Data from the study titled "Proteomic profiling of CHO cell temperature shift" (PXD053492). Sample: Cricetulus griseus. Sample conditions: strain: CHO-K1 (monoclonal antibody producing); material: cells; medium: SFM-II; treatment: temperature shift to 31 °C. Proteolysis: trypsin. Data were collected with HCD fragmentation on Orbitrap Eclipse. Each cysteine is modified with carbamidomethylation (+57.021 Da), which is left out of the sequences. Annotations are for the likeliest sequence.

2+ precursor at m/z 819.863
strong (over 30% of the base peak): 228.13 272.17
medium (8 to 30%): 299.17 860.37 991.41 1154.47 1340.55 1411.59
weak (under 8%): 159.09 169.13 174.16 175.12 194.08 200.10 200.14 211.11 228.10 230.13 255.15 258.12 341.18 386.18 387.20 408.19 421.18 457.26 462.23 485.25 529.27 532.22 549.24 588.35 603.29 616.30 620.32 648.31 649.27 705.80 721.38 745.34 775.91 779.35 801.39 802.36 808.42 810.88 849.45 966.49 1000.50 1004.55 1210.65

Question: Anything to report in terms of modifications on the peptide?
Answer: No, there is none to report.

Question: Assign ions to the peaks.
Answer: 175.12: y1 +R, 272.17: y2 +P, 387.20: y3 +D, 529.27: y5 +AA, 616.30: y6 +S, 745.34: y7 +E, 860.37: y8 +D, 991.41: y9 +M, 1154.47: y10 +Y, 1340.55: y11 +W, 1411.59: y12 +A, 228.13: b2 +VQ, 299.17: b3 +A, 485.25: b4 +W, 648.31: b5 +Y, 779.35: b6 +M, 255.15: y2-NH3, 211.11: b2-NH3, 200.14: a2, 457.26: a4, 620.32: a5, 200.10: internal-QA, 230.13: internal-AW-CO, 258.12: internal-AW, 386.18: internal-QAW, 421.18: internal-AWY, 549.24: internal-QAWY, 159.09: immonium W

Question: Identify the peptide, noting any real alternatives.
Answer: VQAWYMDESAADPR
Probability: 99%

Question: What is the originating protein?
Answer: Acireductone dioxygenase (Adi1, G3I3C4), residues 2 to 15.

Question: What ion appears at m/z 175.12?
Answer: At m/z 175.12: y1, corresponding to the last residue (R), charge 1+.

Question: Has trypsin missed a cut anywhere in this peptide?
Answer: Missed cleavages: none.